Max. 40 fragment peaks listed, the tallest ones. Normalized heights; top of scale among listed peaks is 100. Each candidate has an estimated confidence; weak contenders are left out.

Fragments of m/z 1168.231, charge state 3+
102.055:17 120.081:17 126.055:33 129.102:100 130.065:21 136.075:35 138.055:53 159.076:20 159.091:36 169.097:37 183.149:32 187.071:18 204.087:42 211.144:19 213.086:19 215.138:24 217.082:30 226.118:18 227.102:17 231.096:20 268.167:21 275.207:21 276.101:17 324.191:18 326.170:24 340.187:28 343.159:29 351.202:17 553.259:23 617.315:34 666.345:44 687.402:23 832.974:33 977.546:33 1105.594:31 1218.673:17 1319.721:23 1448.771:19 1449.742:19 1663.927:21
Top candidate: QVLDNLTM(ox)EKSDLEMQYETLQEELM(ox)ALKK (prob. 30%); else QVLDNLTMEKSDLEM(ox)QYETLQEELM(ox)ALKK (prob. 25%)
The site of the modification is ambiguous.
Precursor neutral mass: 3501.671 Da
Fragment annotation under the best match: 102.055 (imm(E)), 129.102 (y1-H2O), 136.075 (imm(Y)), 275.207 (y2), 324.191 (b3-NH3), 343.159 (internal LDN), 553.259 (b5-NH3), 666.345 (b6-NH3), 977.546 (y8), 1105.594 (y9), 1218.673 (y10), 1319.721 (y11), 1448.771 (y12)

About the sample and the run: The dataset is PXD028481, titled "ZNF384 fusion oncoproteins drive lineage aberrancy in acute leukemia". This sample is of Homo sapiens origin. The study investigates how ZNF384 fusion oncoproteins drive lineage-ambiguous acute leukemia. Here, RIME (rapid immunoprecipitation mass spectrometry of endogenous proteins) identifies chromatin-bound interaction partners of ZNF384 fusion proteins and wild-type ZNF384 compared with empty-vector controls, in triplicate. Protease used: trypsin. How were the spectra acquired? On Q Exactive, using HCD.